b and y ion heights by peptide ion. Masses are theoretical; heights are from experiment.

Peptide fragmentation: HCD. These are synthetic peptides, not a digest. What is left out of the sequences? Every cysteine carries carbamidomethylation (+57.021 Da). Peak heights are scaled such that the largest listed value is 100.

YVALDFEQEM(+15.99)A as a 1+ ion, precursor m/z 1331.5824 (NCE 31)
237.0903	43	y(2)+
263.1390	84	b(2)+
334.1761	100	b(3)+
366.1329	19	y(3)+
494.1915	18	y(4)+
562.2871	35	b(5)+
709.3555	12	b(6)+
770.3026	6	y(6)+
838.3981	13	b(7)+
966.4567	9	b(8)+
1095.4993	11	b(9)+

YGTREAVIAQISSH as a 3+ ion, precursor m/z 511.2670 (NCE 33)
156.0768	59	y(1)+
221.0921	1	b(2)+
222.1161	1	y(4)++
243.1088	28	y(2)+
286.1454	3	y(5)++
304.1454	1	b(5)++
321.6639	2	y(6)++
330.1408	48	y(3)+
339.6639	6	b(6)++
378.2060	1	y(7)++
389.1981	6	b(7)++
443.2249	41	y(4)+
445.7402	3	b(8)++
478.2408	2	b(4)+
481.2587	1	b(9)++
545.2880	1	b(10)++
571.2834	14	y(5)+
605.8306	1	y(11)++
607.2834	8	b(5)+
642.3206	43	y(6)+
656.3544	2	y(12)++
678.3206	31	b(6)+
684.8651	6	y(13)++
755.4046	10	y(7)+
777.3890	100	b(7)+
854.4730	1	y(8)+
890.4730	23	b(8)+
961.5101	9	b(9)+
1089.5687	4	b(10)+

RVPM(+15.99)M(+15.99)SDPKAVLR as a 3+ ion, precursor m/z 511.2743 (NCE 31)
175.1190	7	y(1)+
177.1184	1	b(3)++
250.6361	1	b(4)++
256.1768	3	b(2)+
288.2030	1	y(2)+
293.7054	2	y(5)++
324.1538	1	b(5)++
342.2318	100	y(6)++
367.6698	1	b(6)++
387.2714	3	y(3)+
399.7452	1	y(7)++
443.2613	1	y(8)++
458.3085	21	y(4)+
500.2650	2	b(4)+
573.2758	1	b(10)++
586.4035	7	y(5)+
622.8099	1	b(11)++
638.8231	1	y(11)++
683.4563	6	y(6)+
688.3572	1	y(12)++
734.3324	1	b(6)+
798.4832	1	y(7)+
849.3593	19	b(7)+

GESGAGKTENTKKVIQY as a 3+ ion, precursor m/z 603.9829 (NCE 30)
182.0812	37	y(1)+
187.0713	100	b(2)+
274.1034	15	b(3)+
310.1397	22	y(2)+
331.1248	3	b(4)+
389.7447	1	y(6)++
402.1619	5	b(5)+
423.2238	6	y(3)+
440.2686	2	y(7)++
459.1834	1	b(6)+
497.2900	6	y(8)++
522.2922	2	y(4)+
561.8113	1	y(9)++
587.2784	2	b(7)+
612.3351	5	y(10)++
644.8282	5	b(13)++
650.3872	8	y(5)+
676.3826	7	y(11)++
688.3260	1	b(8)+
694.3624	11	b(14)++
704.8934	25	y(12)++
740.4119	15	y(13)++
750.9045	21	b(15)++
768.9227	33	y(14)++
778.4822	5	y(6)+
812.4387	87	y(15)++
814.9338	16	b(16)++
817.3687	4	b(9)+
879.5298	2	y(7)+
931.4116	2	b(10)+
993.5728	2	y(8)+
1032.4592	1	b(11)+
1122.6154	1	y(9)+
1160.5542	2	b(12)+
1223.6631	4	y(10)+

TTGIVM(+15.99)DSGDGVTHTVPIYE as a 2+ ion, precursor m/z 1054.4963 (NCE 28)
148.0604	7	y(1)+
203.1026	8	b(2)+
260.1241	29	b(3)+
311.1237	56	y(2)+
373.2082	33	b(4)+
424.2078	3	y(3)+
472.2766	17	b(5)+
521.2606	100	y(4)+
619.3120	6	b(6)+
620.3290	5	y(5)+
734.3389	6	b(7)+
744.8354	4	b(15)++
794.3696	8	b(16)++
821.3710	5	b(8)+
842.8960	5	b(17)++
858.4356	7	y(7)+
868.3958	5	y(16)++
899.4380	8	b(18)++
959.4833	5	y(8)+
1115.5731	11	y(10)+
1230.6001	11	y(11)+
1287.6216	12	y(12)+
1374.6536	10	y(13)+
1488.6635	6	b(15)+
1489.6805	20	y(14)+
1587.7319	33	b(16)+
1636.7159	15	y(15)+
1735.7843	9	y(16)+

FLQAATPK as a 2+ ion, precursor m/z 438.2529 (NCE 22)
147.1128	9	y(1)+
244.1656	13	y(2)+
261.1598	41	b(2)+
308.1767	13	y(6)++
345.2133	6	y(3)+
364.7187	7	y(7)++
389.2183	11	b(3)+
416.2504	7	y(4)+
460.2554	3	b(4)+
487.2875	30	y(5)+
531.2925	3	b(5)+
615.3461	100	y(6)+
632.3402	3	b(6)+
728.4301	11	y(7)+

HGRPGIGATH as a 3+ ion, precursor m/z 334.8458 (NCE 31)
129.0659	1	y(2)++
156.0768	100	y(1)+
176.0980	4	b(3)++
195.0876	5	b(2)+
253.1351	5	b(5)++
257.1244	11	y(2)+
309.6772	4	b(6)++
326.6743	3	y(7)++
328.1616	2	y(3)+
338.1879	30	b(7)++
351.1888	5	b(3)+
373.7065	30	b(8)++
385.1830	11	y(4)+
424.2303	12	b(9)++
433.2356	23	y(9)++
505.2630	3	b(5)+
618.3470	2	b(6)+
652.3413	3	y(7)+
675.3685	16	b(7)+
746.4056	11	b(8)+

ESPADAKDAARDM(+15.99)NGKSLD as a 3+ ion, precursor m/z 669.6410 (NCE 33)
134.0448	21	y(1)+
217.0819	53	b(2)+
247.1288	77	y(2)+
314.1347	7	b(3)+
334.1609	16	y(3)+
462.2558	11	y(4)+
519.2773	18	y(5)+
561.7640	9	y(10)++
597.2826	51	y(11)++
633.3203	14	y(6)+
654.7961	58	y(12)++
718.8436	59	y(13)++
754.3621	93	y(14)++
811.8755	96	y(15)++
837.3810	18	b(16)++
847.3941	70	y(16)++
895.9205	100	y(17)++
1193.5579	8	y(11)+
1308.5848	8	y(12)+

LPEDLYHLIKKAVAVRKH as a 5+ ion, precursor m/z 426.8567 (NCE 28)
156.0768	100	y(1)+
211.1441	7	b(2)+
284.1717	2	y(2)+
303.5311	6	y(8)+++
305.6928	7	y(5)++
346.2295	4	y(9)+++
355.2270	9	y(6)++
383.9241	3	y(10)+++
390.7456	17	y(7)++
421.6188	20	y(11)+++
434.7136	15	b(7)++
440.2728	8	y(3)+
454.7931	22	y(8)++
455.2137	17	b(4)+
467.3051	40	y(12)+++
518.8405	19	y(9)++
521.6596	19	y(13)+++
539.3412	13	y(4)+
559.3542	15	y(14)+++
575.3826	19	y(10)++
597.6966	39	y(15)+++
610.3784	35	y(5)+
631.9246	21	y(11)++
640.7108	36	y(16)+++
700.4540	10	y(12)++
709.4468	13	y(6)+
780.4839	15	y(7)+
781.9857	5	y(13)++
868.4199	6	b(7)+
908.5789	4	y(8)+
981.5040	5	b(8)+

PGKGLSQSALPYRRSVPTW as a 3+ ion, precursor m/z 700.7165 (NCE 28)
155.0815	4	b(2)+
205.0972	9	y(1)+
283.1765	14	b(3)+
340.1979	7	b(4)+
403.1976	6	y(3)+
453.2820	6	b(5)+
668.3726	33	b(7)+
673.3724	3	y(11)++
716.8884	4	y(12)++
780.9177	6	y(13)++
824.4337	30	y(14)++
880.9758	13	y(15)++
909.4865	100	y(16)++
939.5258	8	b(10)+
973.5340	12	y(17)++
1002.0447	36	y(18)++